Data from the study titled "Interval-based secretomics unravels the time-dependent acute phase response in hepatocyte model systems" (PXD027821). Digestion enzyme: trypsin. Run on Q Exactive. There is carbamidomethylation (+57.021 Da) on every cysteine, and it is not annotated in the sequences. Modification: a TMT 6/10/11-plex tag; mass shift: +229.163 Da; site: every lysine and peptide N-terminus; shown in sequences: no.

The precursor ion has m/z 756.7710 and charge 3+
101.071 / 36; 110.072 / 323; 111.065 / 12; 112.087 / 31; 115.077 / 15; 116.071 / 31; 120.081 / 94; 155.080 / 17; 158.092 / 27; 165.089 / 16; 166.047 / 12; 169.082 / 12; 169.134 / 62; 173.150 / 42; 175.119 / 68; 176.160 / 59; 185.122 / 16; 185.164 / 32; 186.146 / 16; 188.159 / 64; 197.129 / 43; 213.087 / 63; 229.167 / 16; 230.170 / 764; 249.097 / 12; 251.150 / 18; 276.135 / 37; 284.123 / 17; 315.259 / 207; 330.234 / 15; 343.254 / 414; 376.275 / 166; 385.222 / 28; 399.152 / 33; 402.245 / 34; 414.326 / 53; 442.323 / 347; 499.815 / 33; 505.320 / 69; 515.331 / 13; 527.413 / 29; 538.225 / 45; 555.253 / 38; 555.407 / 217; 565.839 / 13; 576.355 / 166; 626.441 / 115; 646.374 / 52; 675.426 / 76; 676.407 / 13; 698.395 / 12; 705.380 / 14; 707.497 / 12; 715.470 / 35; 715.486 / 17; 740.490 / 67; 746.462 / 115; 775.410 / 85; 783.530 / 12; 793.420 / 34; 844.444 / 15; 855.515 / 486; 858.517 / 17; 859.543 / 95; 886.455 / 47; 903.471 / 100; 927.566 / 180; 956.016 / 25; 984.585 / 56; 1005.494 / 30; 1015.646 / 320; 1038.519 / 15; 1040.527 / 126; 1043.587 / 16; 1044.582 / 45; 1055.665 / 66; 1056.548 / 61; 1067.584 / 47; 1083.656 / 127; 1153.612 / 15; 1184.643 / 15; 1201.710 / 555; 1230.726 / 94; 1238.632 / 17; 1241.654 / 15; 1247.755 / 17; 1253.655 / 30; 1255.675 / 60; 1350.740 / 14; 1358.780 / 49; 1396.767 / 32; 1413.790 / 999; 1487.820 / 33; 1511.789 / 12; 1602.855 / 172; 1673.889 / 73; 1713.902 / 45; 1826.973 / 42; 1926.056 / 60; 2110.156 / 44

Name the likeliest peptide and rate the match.
IVLANDPDADRLAVAEK [99%]

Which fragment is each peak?
y11+ 1413.790
intact tag 230.170
y9+ 1201.710
b6+ 855.515
b1+ 343.254
b2+ 442.323
y7+ 1015.646
b3+ 555.407
a1+ 315.259
y1+ 376.275
y3+ 576.355
b4+ 626.441
y5+ 746.462
y6+ 859.543
y4+ 675.426
y2+ 505.320
b5+ 740.490
int DP 213.087
y16+ 1926.056
a2+ 414.326
b8+ 1067.584
y14+ 1713.902
y15+ 1826.973
int PDADR 555.253
int DPDA 399.152
y7-NH3++ 499.815
y11-NH3+ 1396.767
imm. R-NH3 112.087
b10+ 1253.655
a3+ 527.413
int DRL 385.222
int PDA 284.123
b11++ 705.380
y8++ 565.839
y11-H2O++ 698.395
y12-NH3+ 1511.789

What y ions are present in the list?
y1, y2, y3, y4, y5, y6, y7, y8, y9, y11, y14, y15 and y16.